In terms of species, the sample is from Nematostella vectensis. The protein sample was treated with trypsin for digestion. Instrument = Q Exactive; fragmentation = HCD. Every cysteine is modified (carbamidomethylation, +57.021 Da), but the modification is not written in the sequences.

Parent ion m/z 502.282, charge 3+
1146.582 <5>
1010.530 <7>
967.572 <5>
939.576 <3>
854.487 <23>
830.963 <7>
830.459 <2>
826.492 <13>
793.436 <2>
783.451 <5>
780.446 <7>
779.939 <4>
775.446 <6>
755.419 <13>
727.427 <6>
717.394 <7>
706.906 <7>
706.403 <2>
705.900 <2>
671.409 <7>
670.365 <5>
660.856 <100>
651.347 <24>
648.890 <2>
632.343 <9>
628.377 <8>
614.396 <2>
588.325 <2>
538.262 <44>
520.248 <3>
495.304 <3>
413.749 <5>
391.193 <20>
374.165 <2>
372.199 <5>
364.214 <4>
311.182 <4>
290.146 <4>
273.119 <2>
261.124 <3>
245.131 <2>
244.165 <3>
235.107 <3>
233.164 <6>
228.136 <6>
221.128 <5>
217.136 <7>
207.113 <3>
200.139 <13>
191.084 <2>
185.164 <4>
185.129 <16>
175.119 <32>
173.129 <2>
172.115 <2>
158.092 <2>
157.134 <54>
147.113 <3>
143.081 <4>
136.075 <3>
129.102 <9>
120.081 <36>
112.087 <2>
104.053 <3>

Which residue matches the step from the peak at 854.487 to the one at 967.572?
The two peaks differ by 113.085; this matches leucine or isoleucine (L/I), residue mass 113.084.

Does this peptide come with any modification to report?
None to report.

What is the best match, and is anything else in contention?
1. ALGPRPYVLFTDR: very strong

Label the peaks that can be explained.
| m/z | ion |
|---|---|
| 112.087 | imm(R-NH3) |
| 120.081 | imm(F) |
| 136.075 | imm(Y) |
| 157.134 | a2+ |
| 158.092 | y1-NH3+ |
| 175.119 | y1+ |
| 185.129 | b2+ |
| 261.124 | y4-NH3++ |
| 273.119 | y2-NH3+ |
| 290.146 | y2+ |
| 311.182 | internal-GPR |
| 374.165 | y3-NH3+ |
| 391.193 | y3+ |
| 495.304 | b5+ |
| 520.248 | y4-H2O+ |
| 538.262 | y4+ |
| 632.343 | y10++ |
| 651.347 | y5+ |
| 660.856 | y11++ |
| 717.394 | y12++ |
| 727.427 | a7+ |
| 755.419 | b7+ |
| 826.492 | a8+ |
| 854.487 | b8+ |
| 939.576 | a9+ |
| 967.572 | b9+ |
| 1010.530 | y8+ |

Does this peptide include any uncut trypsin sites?
No missed sites.